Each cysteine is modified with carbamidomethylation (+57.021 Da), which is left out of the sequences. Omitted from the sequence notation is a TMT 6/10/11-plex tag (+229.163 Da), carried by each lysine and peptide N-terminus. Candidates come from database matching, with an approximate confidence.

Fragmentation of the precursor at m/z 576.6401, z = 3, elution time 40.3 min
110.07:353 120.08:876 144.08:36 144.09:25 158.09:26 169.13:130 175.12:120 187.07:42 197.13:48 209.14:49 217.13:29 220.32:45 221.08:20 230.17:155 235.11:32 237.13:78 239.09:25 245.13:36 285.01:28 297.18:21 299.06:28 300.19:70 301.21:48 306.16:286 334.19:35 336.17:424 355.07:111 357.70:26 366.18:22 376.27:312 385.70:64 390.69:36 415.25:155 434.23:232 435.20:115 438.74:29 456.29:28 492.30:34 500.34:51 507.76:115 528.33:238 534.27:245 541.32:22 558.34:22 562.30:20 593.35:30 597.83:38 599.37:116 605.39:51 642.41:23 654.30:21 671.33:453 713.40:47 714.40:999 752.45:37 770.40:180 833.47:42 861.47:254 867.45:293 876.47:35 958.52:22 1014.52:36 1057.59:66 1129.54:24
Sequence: ANLADFPVHVEMR - near certain, 99%
Modified residues: only the fixed ones | Elemental formula: C74[13C]4H123N20[15N]O21S | Bonds covered: 12 of 12 | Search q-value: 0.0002 | Neutral mass: 1726.898 Da | Order not shown by the fragments: none
Annotation: y1 at 175.12, y2 at 306.16, y3 at 435.20, y4 at 534.27, y5 at 671.33, y5^2 at 336.17, y6 at 770.40, y6^2 at 385.70, y7 at 867.45, y7^2 at 434.23, y8 at 1014.52, y8^2 at 507.76, y9 at 1129.54, b1 at 301.21, b2 at 415.25, b3 at 528.33, b4 at 599.37, b5 at 714.40, b6 at 861.47, b7 at 958.52, b8 at 1057.59, b9^2 at 597.83, y1-NH3 at 158.09, y5-NH3 at 654.30, a3 at 500.34, a6 at 833.47, internal PV-CO at 169.13, internal AD at 187.07, internal PV at 197.13, internal VH-CO at 209.14, internal FP-CO at 217.13, internal VH at 237.13, internal FP at 245.13, internal PVH at 334.19, internal HVE at 366.18, internal PVHVE at 562.30, immonium H at 110.07, immonium F at 120.08, intact tag at 230.17

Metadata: The sample was sourced from Oceanidesulfovibrio marinus. Digestion was done with trypsin. MS instrument: Q Exactive Plus | fragmentation: HCD.